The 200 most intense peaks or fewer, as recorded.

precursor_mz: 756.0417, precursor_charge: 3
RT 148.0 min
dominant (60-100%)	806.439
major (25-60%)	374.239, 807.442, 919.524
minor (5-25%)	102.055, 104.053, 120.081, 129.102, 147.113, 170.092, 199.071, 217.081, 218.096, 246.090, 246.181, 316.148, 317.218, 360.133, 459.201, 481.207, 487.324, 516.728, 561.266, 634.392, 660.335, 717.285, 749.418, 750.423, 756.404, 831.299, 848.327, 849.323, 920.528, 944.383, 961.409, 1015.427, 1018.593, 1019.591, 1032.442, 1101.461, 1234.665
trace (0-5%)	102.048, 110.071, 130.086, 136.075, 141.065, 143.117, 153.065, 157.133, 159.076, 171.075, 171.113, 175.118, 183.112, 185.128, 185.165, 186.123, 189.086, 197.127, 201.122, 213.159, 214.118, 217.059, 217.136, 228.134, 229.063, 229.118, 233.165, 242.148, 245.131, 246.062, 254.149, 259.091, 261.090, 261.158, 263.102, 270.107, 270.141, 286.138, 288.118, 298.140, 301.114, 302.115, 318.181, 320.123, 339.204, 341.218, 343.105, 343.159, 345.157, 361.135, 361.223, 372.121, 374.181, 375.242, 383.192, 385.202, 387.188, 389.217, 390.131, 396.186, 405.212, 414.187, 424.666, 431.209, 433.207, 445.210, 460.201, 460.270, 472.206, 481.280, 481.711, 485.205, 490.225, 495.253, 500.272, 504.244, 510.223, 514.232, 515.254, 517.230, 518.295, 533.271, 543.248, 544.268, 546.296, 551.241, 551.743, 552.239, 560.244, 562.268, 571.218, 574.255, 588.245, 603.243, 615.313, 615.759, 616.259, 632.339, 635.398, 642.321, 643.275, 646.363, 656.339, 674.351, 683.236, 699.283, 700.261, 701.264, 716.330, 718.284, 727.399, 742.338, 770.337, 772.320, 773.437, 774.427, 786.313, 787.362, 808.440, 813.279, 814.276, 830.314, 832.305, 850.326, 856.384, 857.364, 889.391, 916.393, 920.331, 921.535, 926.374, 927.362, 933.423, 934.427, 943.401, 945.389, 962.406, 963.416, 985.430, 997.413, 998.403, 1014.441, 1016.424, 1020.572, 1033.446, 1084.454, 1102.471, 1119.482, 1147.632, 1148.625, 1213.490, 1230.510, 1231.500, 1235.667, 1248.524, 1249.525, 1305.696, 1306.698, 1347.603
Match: NMNVEEMLASEVLGDFLGAVK
Certainty: 0.99
PTMs: none | Formula: C98H160N24O33S2 | Calculated mass: 2265.1021 Da | Mass error: +0.5 ppm | Bonds covered: 19 of 20 | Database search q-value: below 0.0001 | Organism: Mus musculus
Labelled peaks: 147.113 (y1) | 246.181 (y2) | 317.218 (y3) | 374.239 (y4) | 487.324 (y5) | 634.392 (y6) | 749.418 (y7) | 806.439 (y8) | 919.524 (y9) | 460.270 (y9^2) | 1018.593 (y10) | 1147.632 (y11) | 1234.665 (y12) | 1305.696 (y13) | 246.090 (b2) | 360.133 (b3) | 459.201 (b4) | 588.245 (b5) | 717.285 (b6) | 848.327 (b7) | 961.409 (b8) | 1032.442 (b9) | 1119.482 (b10) | 1248.524 (b11) | 129.102 (y1-18) | 130.086 (y1-17) | 229.063 (b2-17) | 343.105 (b3-17) | 571.218 (b5-17) | 700.261 (b6-17) | 830.314 (b7-18) | 831.299 (b7-17) | 943.401 (b8-18) | 944.383 (b8-17) | 1014.441 (b9-18) | 1015.427 (b9-17) | 1101.461 (b10-18) | 1230.510 (b11-18) | 218.096 (a2) | 431.209 (a4) | 141.065 (internal-AS-18) | 143.117 (internal-LG-28) | 157.133 (internal-LA-28) | 159.076 (internal-AS) | 171.113 (internal-LG) | 185.128 (internal-LA) | 185.165 (internal-VL-28) | 186.123 (internal-NV-28) | 189.086 (internal-SE-28) | 199.071 (internal-SE-18) | 201.122 (internal-VE-28) | 213.159 (internal-VL) | 214.118 (internal-NV) | 217.081 (internal-SE) | 217.136 (internal-ML-28) | 228.134 (internal-GAV) | 229.118 (internal-VE) | 233.165 (internal-FL-28) | 242.148 (internal-LGA) | 245.131 (internal-ML) | 259.091 (internal-EE) | 261.090 (internal-EM) | 261.158 (internal-FL) | 263.102 (internal-DF) | 270.107 (internal-ASE-18) | 286.138 (internal-LGD) | 288.118 (internal-ASE) | 298.140 (internal-SEV-18) | 316.148 (internal-SEV) | 318.181 (internal-FLG) | 320.123 (internal-GDF) | 341.218 (internal-LGAV) | 343.159 (internal-NVE) | 345.157 (internal-MNV) | 372.121 (internal-EEM-18) | 387.188 (internal-ASEV) | 389.217 (internal-FLGA) | 390.131 (internal-EEM) | 433.207 (internal-LGDF) | 445.210 (internal-EMLA) | 472.206 (internal-NVEE) | 102.055 (E immonium) | 104.053 (M immonium) | 120.081 (F immonium) | 361.135 (b3 13C) | 375.242 (y4 13C) | 460.201 (b4 13C) | 635.398 (y6 13C) | 701.264 (b6-17 13C) | 718.284 (b6 13C) | 750.423 (y7 13C) | 807.442 (y8 13C) | 808.440 (y8 13C2) | 832.305 (b7-17 13C) | 849.323 (b7 13C) | 850.326 (b7 13C2) | 920.528 (y9 13C) | 921.535 (y9 13C2) | 945.389 (b8-17 13C) | 962.406 (b8 13C) | 963.416 (b8 13C2) | 1016.424 (b9-17 13C) | 1019.591 (y10 13C) | 1033.446 (b9 13C) | 1102.471 (b10-18 13C) | 1235.667 (y12 13C) | 1249.525 (b11 13C) | 1306.698 (y13 13C)

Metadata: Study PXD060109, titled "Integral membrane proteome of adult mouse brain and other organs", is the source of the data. This one is from Mus musculus. Sample conditions: genotype: wild type; material: bladder; extract: integral membrane fraction (carbonate-extracted); time: adult. For digestion, trypsin was used.